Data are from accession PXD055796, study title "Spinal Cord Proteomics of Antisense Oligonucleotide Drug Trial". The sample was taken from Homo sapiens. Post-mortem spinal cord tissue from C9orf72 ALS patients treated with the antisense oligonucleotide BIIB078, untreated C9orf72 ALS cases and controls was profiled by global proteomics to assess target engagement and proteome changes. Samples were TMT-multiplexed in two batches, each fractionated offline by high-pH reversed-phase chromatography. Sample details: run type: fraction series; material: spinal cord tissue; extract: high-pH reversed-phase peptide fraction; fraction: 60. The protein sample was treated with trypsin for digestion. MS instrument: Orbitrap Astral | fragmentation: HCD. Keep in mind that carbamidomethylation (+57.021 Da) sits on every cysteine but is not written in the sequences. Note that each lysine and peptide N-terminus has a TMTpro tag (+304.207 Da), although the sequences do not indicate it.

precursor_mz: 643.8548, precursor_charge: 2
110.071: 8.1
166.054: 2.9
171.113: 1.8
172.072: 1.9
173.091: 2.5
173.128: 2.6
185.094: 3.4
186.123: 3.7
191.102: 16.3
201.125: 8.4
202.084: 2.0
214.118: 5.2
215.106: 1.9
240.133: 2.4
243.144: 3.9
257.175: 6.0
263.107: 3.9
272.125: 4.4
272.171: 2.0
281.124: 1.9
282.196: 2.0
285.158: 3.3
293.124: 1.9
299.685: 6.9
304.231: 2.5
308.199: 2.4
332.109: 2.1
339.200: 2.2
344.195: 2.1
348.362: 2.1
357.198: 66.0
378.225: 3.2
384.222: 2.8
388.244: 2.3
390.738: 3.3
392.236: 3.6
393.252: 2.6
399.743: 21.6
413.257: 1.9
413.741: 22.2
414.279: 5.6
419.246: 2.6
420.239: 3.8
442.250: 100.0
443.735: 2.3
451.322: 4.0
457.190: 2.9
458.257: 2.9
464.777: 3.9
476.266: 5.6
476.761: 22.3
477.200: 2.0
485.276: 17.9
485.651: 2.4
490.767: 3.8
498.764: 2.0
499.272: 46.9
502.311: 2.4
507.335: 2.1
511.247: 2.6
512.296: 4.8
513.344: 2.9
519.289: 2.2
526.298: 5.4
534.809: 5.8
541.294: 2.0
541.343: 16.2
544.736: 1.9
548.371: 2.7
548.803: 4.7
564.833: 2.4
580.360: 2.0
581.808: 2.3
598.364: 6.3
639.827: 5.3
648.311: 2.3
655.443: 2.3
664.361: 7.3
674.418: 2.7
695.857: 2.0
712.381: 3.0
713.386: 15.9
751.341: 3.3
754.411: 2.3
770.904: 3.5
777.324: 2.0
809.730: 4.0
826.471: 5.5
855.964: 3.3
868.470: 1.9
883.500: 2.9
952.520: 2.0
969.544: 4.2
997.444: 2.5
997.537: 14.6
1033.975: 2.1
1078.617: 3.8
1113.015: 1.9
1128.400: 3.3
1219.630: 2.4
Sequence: HVGDLGNVTA (99%)
Formula: C49[13C]7H92N14[15N]2O18; Monoisotopic mass: 1285.6951 Da; Error: -0.0 ppm; Share of listed intensity explained: 48%; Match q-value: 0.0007; Source protein: Superoxide dismutase [Cu-Zn] (SOD1, P00441); Residues: 81-90; Species: Homo sapiens; Neutral mass: 1285.695 Da; Residues whose order the peaks leave open: H1-V2, T9-A10
Ion assignments:
442.250,b6^2
499.272,b7^2
413.741,b5^2
191.102,y2
541.343,b2
713.386,b4
997.537,b7
201.125,int(VT)
110.071,imm H
598.364,b3
414.279,a1
826.471,b5
214.118,int(NV)
548.803,b8^2
272.125,int(VGD)
969.544,a7
186.123,int(NV-CO)
285.158,int(LGN)
883.500,b6
513.344,a2
384.222,int(LGNV)
173.128,int(VT-CO)
173.091,y2-H2O
580.360,b3-H2O
172.072,int(GN)
171.113,int(LG)